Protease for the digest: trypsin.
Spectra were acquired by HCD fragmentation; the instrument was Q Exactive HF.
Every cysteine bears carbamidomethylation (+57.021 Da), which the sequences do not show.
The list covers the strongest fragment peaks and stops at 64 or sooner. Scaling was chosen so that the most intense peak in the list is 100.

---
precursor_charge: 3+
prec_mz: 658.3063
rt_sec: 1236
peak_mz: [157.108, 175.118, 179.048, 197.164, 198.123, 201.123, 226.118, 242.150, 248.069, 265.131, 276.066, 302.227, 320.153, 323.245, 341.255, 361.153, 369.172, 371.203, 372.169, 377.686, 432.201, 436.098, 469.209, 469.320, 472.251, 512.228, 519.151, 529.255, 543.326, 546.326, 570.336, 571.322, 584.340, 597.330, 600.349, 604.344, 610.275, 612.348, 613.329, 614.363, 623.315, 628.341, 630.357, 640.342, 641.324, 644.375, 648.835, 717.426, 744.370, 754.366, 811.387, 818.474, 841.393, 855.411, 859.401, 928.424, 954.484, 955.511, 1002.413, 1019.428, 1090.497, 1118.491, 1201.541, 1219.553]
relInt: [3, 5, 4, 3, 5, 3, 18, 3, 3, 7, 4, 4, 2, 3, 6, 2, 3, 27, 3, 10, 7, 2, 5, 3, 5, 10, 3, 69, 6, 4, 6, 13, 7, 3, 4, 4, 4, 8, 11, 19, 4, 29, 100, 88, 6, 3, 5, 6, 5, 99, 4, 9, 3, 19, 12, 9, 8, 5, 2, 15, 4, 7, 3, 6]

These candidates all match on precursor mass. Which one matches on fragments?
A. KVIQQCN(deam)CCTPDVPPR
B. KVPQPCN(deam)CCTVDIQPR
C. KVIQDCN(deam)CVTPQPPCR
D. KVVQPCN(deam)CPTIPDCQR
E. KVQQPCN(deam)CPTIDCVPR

Answer: C
Matching b and y ions: 3 for A, 2 for B, 17 for C, 1 for D and 1 for E.

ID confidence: near certain, 99%
Identified fragments: 157.108 = y1-H2O | 175.118 = y1 | 198.123 = internal PQ-CO | 201.123 = internal VT | 226.118 = internal PQ | 242.150 = internal IQ | 248.069 = internal DC-CO | 265.131 = y4++ | 276.066 = internal DC | 323.245 = b3-H2O | 341.255 = b3 | 361.153 = internal CVT | 369.172 = y6-NH3++ | 377.686 = y6++ | 432.201 = y3 | 436.098 = internal CN(deam)C | 469.320 = b4 | 512.228 = y4-NH3 | 519.151 = internal QDCN(deam) | 529.255 = y4 | 584.340 = b5 | 610.275 = b10++ | 744.370 = b6 | 754.366 = y6 | 841.393 = b7-H2O | 855.411 = y7 | 859.401 = b7 | 954.484 = y8 | 1002.413 = b8-NH3 | 1019.428 = b8 | 1090.497 = a9 | 1118.491 = b9 | 1201.541 = b10-H2O | 1219.553 = b10